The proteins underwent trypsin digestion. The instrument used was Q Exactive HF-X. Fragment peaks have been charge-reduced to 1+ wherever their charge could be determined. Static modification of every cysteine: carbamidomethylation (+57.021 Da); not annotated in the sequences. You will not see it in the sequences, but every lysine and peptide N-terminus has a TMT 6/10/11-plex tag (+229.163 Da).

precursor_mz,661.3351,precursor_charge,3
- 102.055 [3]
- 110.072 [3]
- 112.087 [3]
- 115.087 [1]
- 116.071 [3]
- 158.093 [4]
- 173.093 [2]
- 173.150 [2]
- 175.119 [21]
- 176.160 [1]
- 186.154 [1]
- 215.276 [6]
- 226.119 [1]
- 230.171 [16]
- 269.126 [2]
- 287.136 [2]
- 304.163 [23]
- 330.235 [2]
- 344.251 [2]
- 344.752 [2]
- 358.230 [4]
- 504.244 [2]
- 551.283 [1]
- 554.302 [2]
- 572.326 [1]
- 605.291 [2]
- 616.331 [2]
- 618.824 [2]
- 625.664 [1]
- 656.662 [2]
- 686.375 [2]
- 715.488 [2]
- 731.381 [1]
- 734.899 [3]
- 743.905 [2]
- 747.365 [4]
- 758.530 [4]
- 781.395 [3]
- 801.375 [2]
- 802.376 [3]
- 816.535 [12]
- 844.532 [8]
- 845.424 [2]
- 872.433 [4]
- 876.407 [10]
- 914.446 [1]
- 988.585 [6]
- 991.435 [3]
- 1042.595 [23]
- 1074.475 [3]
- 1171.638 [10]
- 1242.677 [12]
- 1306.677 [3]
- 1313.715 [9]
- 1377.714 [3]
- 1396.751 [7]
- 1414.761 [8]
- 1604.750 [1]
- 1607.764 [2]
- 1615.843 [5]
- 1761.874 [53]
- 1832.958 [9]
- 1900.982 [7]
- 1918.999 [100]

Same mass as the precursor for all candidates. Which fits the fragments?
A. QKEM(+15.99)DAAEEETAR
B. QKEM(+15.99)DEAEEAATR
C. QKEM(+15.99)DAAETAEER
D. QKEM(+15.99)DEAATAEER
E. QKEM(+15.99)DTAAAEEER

It's D: QKEM(+15.99)DEAATAEER.

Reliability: very high, 99%
Fragment ions: 102.055 -> Imm-E; 112.087 -> Imm-R-NH3; 158.093 -> y_1-NH3; 175.119 -> y_1; 230.171 -> intact tag; 287.136 -> y_2-NH3; 304.163 -> y_2; 330.235 -> a_1; 358.230 -> b_1; 504.244 -> y_4; 605.291 -> y_5; 715.488 -> b_2; 747.365 -> y_7; 816.535 -> a_3; 844.532 -> b_3; 876.407 -> y_8; 991.435 -> y_9; 1042.595 -> b_5-CH4SO; 1074.475 -> y_10-CH4SO; 1171.638 -> b_6-CH4SO; 1242.677 -> b_7-CH4SO; 1306.677 -> b_7; 1313.715 -> b_8-CH4SO; 1377.714 -> b_8; 1414.761 -> b_9-CH4SO